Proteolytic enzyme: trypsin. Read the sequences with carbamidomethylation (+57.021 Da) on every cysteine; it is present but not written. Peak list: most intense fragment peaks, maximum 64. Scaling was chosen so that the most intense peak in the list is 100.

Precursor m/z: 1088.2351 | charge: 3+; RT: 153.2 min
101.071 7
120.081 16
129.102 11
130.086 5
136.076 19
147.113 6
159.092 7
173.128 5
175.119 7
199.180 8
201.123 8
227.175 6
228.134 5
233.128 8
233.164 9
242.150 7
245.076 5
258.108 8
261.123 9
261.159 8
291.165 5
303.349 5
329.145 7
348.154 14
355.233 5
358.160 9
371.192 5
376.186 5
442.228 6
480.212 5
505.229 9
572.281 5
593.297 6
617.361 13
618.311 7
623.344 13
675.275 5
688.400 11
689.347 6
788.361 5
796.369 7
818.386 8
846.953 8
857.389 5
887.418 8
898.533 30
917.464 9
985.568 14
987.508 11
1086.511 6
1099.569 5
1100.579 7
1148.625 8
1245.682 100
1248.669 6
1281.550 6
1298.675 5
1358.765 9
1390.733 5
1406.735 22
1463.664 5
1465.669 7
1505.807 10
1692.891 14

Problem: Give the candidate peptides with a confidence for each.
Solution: FLDELAEVCEKEQISLLPYSPLAGGVLSGK [near certain, 99%]

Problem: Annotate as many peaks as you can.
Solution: 101.071 is Imm-Q, 120.081 is Imm-F, 129.102 is y1-H2O, 130.086 is y1-NH3, 136.076 is Imm-Y, 147.113 is y1, 173.128 is int. IS-CO, 199.180 is int. LL-CO, 201.123 is int. IS, 227.175 is int. LL, 233.128 is int. PY-CO, 233.164 is a2, 242.150 is int. QI, 245.076 is int. DE, 258.108 is int. EQ, 261.123 is int. PY, 261.159 is b2, 291.165 is y3, 348.154 is int. PYS, 358.160 is int. LDE, 371.192 is int. EQI, 376.186 is b3, 505.229 is b4, 617.361 is y7, 618.311 is b5, 623.344 is y13^2, 688.400 is y8, 689.347 is b6, 796.369 is b13^2, 818.386 is b7, 887.418 is b15-H2O^2, 898.533 is y10, 917.464 is b8, 985.568 is y11, 1148.625 is y12, 1245.682 is y13, 1358.765 is y14, 1463.664 is b12

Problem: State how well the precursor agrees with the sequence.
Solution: A theoretical m/z of 1088.2354 puts the error at -0.2 ppm.

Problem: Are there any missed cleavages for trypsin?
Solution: Uncut after K11; total 1.

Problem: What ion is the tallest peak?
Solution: You are looking at y13 at m/z 1245.682, which corresponds to the last 13 residues (PYSPLAGGVLSGK), charge 1+.